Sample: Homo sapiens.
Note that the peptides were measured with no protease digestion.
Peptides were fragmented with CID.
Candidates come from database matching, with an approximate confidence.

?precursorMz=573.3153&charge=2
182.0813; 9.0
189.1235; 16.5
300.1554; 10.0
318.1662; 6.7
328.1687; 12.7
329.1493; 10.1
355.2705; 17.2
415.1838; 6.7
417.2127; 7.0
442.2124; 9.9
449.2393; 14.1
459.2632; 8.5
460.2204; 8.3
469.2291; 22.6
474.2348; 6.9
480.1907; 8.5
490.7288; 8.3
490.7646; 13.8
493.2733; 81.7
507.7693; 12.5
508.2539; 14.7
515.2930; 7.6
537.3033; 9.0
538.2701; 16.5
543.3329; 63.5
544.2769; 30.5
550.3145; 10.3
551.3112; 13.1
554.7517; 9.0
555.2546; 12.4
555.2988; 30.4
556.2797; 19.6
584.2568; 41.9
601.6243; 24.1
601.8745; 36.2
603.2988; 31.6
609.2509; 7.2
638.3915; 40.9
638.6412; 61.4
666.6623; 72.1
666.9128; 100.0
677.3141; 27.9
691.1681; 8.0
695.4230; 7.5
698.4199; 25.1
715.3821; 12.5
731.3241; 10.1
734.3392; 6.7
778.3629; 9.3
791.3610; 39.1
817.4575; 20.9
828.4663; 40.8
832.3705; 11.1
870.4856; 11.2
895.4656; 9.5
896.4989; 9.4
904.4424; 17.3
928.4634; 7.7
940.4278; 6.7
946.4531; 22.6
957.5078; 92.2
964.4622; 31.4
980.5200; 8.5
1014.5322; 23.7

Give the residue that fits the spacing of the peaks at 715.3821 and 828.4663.
The gap equals 113.0842 and corresponds to leucine or isoleucine (L/I), which has a residue mass of 113.0841.

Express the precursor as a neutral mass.
(m/z − 1.00728) × 2 = 1144.616 Da.

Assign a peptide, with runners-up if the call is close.
1. KLLGMGDIEGL, secure

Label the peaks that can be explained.
y2	189.12
y3-H2O	300.16
y3	318.17
b3	355.27
int. GDIE	415.18
b10^2	507.77
b5	543.33
y6	603.30
b7	715.38
y7	734.34
y8	791.36
b8	828.47
y9	904.44
b9	957.51
b10	1014.53

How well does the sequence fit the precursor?
The error is -0.1 ppm, given a calculated m/z of 573.3154.

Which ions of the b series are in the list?
b3, b5, b7, b8, b9 and b10.

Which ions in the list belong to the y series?
y2, y3, y6, y7, y8 and y9.